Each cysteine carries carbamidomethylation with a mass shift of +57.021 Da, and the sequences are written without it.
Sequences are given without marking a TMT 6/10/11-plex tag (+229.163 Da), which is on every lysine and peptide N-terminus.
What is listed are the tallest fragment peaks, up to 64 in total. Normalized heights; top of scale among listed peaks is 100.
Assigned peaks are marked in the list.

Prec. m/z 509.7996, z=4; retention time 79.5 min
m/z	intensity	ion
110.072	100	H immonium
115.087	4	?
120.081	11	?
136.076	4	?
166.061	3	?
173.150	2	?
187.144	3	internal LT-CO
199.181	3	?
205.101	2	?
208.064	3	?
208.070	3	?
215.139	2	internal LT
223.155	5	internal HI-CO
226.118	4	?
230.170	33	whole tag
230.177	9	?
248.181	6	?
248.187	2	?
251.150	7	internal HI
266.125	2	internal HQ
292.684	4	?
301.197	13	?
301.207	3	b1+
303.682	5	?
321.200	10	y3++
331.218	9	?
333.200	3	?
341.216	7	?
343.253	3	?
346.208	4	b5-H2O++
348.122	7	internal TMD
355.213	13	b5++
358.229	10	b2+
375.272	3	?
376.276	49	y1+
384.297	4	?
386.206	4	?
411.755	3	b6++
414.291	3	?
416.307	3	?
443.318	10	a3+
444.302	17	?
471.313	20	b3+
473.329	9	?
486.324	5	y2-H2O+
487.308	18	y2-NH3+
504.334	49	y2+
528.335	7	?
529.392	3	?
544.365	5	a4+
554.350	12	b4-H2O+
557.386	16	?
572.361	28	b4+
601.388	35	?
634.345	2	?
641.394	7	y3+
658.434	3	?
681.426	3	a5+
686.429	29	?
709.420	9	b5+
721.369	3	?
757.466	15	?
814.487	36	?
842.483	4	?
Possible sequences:
#1 AGLTHIITMDLHQK (tentative)
#2 AGLTHLITMDLHQK (tentative)
These differ only by I and L, which have the same mass.
Precursor neutral mass: 2035.169 Da
Probably co-isolated: TLIEAGLPQK (3+, m/z 509.99): b2+ = 444.302, b3+ = 557.386, y3+ = 601.388, b4+ = 686.429, b5+ = 757.466, b6+ = 814.487

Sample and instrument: Sample: Homo sapiens. Sample conditions: run type: fraction series; material: cells; fraction: 6. The digesting enzyme was trypsin. Spectra from Q Exactive HF, fragmentation method HCD.